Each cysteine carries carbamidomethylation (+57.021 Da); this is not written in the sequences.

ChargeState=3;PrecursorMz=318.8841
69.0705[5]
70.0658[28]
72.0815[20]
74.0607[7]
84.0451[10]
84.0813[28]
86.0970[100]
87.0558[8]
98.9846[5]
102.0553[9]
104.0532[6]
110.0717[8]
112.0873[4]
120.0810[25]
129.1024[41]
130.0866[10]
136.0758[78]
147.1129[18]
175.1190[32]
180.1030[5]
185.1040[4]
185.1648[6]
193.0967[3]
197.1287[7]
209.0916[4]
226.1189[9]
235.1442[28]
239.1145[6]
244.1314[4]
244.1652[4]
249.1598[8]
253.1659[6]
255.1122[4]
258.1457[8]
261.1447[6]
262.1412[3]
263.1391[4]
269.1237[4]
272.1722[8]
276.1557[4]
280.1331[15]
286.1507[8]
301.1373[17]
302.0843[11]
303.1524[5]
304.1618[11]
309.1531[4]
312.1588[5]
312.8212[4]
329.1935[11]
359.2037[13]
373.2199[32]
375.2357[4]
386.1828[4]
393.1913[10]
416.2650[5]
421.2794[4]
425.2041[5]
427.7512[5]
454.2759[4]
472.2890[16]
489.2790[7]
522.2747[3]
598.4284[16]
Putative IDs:
  KLDPLLKK: 30%
  none of these: 70%
Measured neutral mass: 953.630 Da
Peak assignments:
70.0658 immonium P
74.0607 y1++
84.0813 immonium K-NH3
86.0970 immonium L/I
129.1024 y1-H2O
130.0866 y1-NH3
147.1129 y1
598.4284 y5

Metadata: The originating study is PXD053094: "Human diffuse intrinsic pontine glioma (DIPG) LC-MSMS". Material from Homo sapiens was analysed. Enzymatic digestion was performed using trypsin. Instrument used: Q Exactive HF. Fragmentation used: HCD.